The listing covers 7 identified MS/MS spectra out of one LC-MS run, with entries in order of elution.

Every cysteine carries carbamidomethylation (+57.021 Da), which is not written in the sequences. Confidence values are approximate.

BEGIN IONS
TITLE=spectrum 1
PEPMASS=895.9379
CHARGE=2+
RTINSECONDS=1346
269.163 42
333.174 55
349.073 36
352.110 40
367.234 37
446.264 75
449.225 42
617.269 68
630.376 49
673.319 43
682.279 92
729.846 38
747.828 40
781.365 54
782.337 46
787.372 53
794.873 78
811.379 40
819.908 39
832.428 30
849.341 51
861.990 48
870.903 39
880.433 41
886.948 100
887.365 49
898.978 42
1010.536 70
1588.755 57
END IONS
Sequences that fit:
1. TENEAHVHNEALLEGK (fairly high, 90%)
Monoisotopic mass: 1789.8595 Da | Precursor mass error: +1.0 ppm | Stretches of unproven order: T1-H6, H8-E10, A11-L12, E14-K16
Peak annotations: 333.174 [y3], 446.264 [y4], 630.376 [y6], 673.319 [b12++], 682.279 [b6], 729.846 [b13++], 886.948 [p-H2O++], 1010.536 [y9]

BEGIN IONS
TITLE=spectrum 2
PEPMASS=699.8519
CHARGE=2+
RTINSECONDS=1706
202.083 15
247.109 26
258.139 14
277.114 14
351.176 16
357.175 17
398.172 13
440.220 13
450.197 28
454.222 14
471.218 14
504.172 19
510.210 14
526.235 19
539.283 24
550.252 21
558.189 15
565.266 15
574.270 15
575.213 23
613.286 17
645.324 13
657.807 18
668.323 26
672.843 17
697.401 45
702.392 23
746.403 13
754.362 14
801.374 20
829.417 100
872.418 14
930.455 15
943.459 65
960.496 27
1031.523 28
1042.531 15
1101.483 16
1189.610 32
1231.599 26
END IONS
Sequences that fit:
1. DLQVNPSPSAQSR (fairly high, 90%)
Monoisotopic mass: 1397.6899 Da | Precursor mass error: -0.5 ppm | Stretches of unproven order: D1-Q3, P6-S7, P8-R13
Peak annotations: 357.175 [b3], 471.218 [internal PSAQS], 645.324 [y6], 754.362 [b7], 829.417 [y8], 943.459 [y9], 1042.531 [y10]

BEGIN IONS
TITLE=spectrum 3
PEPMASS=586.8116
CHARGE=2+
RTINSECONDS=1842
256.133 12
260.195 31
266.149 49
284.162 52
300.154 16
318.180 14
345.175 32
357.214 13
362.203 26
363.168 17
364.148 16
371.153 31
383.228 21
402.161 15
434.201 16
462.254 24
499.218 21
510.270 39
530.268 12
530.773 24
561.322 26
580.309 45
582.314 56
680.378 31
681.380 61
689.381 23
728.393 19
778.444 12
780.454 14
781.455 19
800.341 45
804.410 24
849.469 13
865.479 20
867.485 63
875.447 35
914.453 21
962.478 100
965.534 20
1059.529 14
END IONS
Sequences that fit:
1. LPSADQVSDIK (high, 99%)
Monoisotopic mass: 1171.6085 Da | Precursor mass error: +0.2 ppm | Stretches of unproven order: S8-D9, I10-K11
Peak annotations: 260.195 [y2], 357.214 [y3-H2O], 371.153 [internal PSAD], 402.161 [internal SADQ], 462.254 [y4], 530.268 [y10++], 561.322 [y5], 689.381 [y6], 804.410 [y7], 875.447 [y8], 962.478 [y9], 1059.529 [y10]

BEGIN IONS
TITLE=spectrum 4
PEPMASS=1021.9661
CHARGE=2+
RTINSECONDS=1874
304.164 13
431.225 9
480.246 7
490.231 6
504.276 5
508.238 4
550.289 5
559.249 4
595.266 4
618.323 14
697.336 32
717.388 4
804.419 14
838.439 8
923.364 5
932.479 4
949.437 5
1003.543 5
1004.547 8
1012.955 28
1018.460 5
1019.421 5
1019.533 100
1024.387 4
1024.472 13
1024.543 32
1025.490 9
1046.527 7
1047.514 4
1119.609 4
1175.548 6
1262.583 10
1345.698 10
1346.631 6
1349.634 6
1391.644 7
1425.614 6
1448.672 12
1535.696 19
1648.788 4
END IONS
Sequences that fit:
1. GSSYISGESENQSVNSLER (high, 99%)
Monoisotopic mass: 2041.9189 Da | Precursor mass error: -0.6 ppm | Stretches of unproven order: G1-Y4, S16-L17, E18-R19
Peak annotations: 304.164 [y2], 480.246 [a5], 490.231 [b5-H2O], 504.276 [y4], 508.238 [b5], 595.266 [b6], 618.323 [y5], 717.388 [y6], 804.419 [y7], 932.479 [y8], 1012.955 [p-H2O++], 1046.527 [y9], 1175.548 [y10], 1262.583 [y11], 1391.644 [y12], 1425.614 [b14], 1448.672 [y13], 1535.696 [y14], 1648.788 [y15]

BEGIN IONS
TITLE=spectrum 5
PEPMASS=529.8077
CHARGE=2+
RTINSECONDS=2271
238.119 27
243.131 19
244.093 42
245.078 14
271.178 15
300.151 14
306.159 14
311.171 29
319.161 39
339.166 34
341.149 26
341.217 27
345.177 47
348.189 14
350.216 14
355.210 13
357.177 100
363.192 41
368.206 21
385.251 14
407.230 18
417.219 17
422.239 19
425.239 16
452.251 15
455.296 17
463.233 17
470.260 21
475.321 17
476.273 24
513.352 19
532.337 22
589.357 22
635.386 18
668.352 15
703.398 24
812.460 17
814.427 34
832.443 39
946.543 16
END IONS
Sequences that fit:
1. LIENLLESK (high, 99%)
Monoisotopic mass: 1057.6019 Da | Precursor mass error: -1.0 ppm | Stretches of unproven order: E7-K9
Peak annotations: 339.166 [internal IEN-H2O], 341.217 [internal NLL], 345.177 [y3-H2O], 357.177 [internal IEN], 363.192 [y3], 452.251 [b4-H2O], 470.260 [b4], 476.273 [y4], 589.357 [y5], 703.398 [y6], 814.427 [y7-H2O], 832.443 [y7]

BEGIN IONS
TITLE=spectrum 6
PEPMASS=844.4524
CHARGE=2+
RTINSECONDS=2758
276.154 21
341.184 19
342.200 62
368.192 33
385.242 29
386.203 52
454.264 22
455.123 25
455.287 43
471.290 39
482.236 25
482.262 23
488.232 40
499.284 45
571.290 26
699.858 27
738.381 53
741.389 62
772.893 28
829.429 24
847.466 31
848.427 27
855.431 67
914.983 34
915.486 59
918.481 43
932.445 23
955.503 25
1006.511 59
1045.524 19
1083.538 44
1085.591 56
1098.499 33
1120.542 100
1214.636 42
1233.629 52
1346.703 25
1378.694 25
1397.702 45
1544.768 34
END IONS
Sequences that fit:
1. LVELLDSPLHNYFK (fairly high, 90%)
Monoisotopic mass: 1686.8981 Da | Precursor mass error: -4.7 ppm | Stretches of unproven order: L1-V2, D6-S7, P8-H10, N11-K14
Peak annotations: 342.200 [b3], 455.287 [b4], 571.290 [y4], 738.381 [y12++], 918.481 [y7], 1120.542 [y9], 1214.636 [b11-NH3], 1233.629 [y10], 1346.703 [y11]
Another precursor seems to contribute: ALSNINSLGLFSNIEVNPRPDEK [z=3] - 276.154 [y2], 386.203 [b4], 488.232 [y4], 499.284 [b5], 741.389 [y6], 855.431 [y7], 1083.538 [y9], 1397.702 [y12], 1544.768 [y13]

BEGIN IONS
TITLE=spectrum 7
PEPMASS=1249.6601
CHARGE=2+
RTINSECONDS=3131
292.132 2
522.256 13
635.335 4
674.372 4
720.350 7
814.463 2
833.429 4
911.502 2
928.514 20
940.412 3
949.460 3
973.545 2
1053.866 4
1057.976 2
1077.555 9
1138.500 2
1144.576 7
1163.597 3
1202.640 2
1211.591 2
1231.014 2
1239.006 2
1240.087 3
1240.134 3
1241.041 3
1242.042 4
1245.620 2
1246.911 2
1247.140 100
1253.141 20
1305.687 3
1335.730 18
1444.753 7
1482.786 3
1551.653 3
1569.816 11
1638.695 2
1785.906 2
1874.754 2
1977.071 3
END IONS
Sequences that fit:
1. SSLIVAAATDSFPPNVPPVLPDYK (fairly high, 90%)
Monoisotopic mass: 2497.3104 Da | Precursor mass error: -1.9 ppm | Stretches of unproven order: S1-A8, P13-V16, P17-V19, P21-K24
Peak annotations: 522.256 [y4], 635.335 [y5], 814.463 [b9], 928.514 [y8], 1163.597 [b12], 1335.730 [y12], 1482.786 [y13], 1569.816 [y14], 1785.906 [y16], 1977.071 [b20]

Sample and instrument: Species of origin: Arabidopsis thaliana. Sample details: extract: IgG bead affinity purification, in-gel tryptic digest. Enzyme used for proteolysis: trypsin. The data come from maXis.